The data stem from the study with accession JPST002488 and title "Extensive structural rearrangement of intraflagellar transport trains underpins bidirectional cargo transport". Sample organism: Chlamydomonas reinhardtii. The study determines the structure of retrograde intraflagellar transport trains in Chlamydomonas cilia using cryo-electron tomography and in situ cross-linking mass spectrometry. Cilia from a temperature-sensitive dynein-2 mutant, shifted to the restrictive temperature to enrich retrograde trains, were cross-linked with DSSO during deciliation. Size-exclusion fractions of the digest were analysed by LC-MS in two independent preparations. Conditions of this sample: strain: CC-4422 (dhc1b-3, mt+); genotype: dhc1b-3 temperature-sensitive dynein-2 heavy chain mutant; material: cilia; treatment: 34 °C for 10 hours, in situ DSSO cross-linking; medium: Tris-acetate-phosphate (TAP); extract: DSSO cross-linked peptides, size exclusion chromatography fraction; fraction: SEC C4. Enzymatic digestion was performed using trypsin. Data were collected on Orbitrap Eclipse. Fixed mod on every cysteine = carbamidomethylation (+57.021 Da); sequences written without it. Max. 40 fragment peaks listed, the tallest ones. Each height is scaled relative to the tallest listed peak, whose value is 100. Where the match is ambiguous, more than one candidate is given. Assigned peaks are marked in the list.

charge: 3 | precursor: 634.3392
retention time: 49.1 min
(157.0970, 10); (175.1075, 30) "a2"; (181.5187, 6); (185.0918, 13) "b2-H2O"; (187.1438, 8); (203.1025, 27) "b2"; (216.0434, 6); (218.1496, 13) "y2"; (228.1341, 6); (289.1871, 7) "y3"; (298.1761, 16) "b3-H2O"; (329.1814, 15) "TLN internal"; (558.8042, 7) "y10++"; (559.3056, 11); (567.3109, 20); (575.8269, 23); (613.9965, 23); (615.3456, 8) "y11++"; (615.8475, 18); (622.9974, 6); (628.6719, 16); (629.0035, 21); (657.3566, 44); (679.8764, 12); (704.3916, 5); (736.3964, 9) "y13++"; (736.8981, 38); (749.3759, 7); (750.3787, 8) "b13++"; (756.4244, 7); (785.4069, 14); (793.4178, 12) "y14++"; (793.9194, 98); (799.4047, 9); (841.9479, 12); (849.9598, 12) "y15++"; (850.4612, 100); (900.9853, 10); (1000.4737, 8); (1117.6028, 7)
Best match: TTLNNQLNSLRDELAAK
Confidence: 99%
Modified residues: none
Chemical formula: C79H137N25O29
Share of listed intensity explained: 25%
Backbone bonds with an ion: 8 of 16
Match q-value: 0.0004